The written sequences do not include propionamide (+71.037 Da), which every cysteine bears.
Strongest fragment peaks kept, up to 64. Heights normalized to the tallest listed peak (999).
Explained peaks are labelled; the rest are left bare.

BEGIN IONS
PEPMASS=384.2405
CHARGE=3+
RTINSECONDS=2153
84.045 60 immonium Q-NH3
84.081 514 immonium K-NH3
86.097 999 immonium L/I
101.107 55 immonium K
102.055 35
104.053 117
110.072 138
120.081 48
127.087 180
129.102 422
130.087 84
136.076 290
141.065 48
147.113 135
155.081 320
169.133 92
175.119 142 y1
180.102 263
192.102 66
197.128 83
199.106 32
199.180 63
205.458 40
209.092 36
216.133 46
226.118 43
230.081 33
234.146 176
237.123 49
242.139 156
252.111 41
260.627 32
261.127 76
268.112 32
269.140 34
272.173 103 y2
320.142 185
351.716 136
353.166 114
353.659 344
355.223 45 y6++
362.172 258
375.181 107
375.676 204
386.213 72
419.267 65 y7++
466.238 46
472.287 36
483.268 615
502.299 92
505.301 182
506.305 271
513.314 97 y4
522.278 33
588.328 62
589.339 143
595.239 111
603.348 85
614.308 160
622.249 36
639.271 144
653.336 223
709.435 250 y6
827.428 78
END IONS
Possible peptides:
1. ANKKPVQLPR (98%)
Mods: none | Calculated mass: 1149.6982 Da | Share of listed intensity explained: 25% | Backbone bonds with an ion: 5 of 9 | Species: Homo sapiens | Observed mass: 1149.700 Da

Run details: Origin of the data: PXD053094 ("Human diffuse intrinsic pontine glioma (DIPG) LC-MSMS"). The sample was obtained from Homo sapiens. Proteins were subjected to digestion with trypsin. The mass spectrometer used was Q Exactive HF, with HCD as the fragmentation method.